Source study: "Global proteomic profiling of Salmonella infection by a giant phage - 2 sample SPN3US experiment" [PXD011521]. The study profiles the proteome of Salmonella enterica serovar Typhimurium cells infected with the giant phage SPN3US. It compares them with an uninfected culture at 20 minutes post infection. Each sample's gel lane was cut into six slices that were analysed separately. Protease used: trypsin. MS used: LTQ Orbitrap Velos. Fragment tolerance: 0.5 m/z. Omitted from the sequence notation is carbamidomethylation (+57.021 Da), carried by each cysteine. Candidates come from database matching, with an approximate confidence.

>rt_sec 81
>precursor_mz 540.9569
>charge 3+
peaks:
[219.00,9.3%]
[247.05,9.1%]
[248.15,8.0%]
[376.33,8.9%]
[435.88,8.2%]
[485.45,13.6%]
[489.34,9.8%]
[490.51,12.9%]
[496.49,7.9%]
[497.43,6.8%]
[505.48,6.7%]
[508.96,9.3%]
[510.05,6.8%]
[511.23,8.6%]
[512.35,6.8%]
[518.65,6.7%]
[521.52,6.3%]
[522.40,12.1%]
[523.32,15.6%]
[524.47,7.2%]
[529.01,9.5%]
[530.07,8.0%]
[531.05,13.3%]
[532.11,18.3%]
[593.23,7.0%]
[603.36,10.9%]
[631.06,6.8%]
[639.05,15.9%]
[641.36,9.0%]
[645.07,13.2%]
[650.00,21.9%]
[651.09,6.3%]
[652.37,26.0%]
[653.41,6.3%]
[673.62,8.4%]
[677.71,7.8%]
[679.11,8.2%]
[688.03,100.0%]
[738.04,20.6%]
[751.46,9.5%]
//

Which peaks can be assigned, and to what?
a_2 (219.00); b_2 (247.05); y_6^2+ (376.33); b_9^2+ (435.88); b_10^2+ (485.45); y_4 (489.34); b_6 (641.36); y_5 (652.37); y_5 isotope (653.41); y_13^2+ (688.03); b_14^2+ (738.04); y_6 (751.46)

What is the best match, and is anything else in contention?
DMPVVVTGAVYQLTK
Probability correct: 99%